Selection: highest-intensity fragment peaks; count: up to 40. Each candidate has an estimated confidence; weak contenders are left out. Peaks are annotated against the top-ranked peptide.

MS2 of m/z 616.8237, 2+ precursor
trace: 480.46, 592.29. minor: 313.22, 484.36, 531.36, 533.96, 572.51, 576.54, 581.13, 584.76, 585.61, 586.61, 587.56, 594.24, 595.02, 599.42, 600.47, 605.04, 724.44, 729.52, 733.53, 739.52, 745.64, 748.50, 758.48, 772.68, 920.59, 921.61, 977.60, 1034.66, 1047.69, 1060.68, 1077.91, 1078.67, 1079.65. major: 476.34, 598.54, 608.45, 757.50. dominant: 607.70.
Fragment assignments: 313.22: y3, 476.34: y4, 484.36: y8++, 533.96: y9++, 607.70: parent-H2O++, 729.52: a6, 739.52: b6-H2O, 757.50: b6, 758.48: b6 13C, 920.59: b7, 921.61: b7 13C, 977.60: b8, 1060.68: b9-H2O, 1078.67: b9, 1079.65: b9 13C
Candidates:
1. R[Label:13C(6)15N(4)]VTFNEYGTK[Label:13C(6)15N(2)] (99%)
Monoisotopic mass: 1231.6316 Da; Error: +1.0 ppm; Share of listed intensity explained: 57%; Cleavages seen: 6 of 9; Protein: Uncharacterized protein (NWMN_1250, A0A0H3KG93); Protein's organism: Staphylococcus aureus; Residues the ladder does not order: T3-E6

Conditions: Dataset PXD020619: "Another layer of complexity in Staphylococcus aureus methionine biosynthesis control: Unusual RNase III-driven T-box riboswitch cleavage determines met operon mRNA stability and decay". The sample was taken from Staphylococcus aureus subsp. aureus str. Newman. Proteins were digested with trypsin. MS/MS fragmentation: CID. Low-resolution MS/MS; allow 0.5 m/z on fragment masses.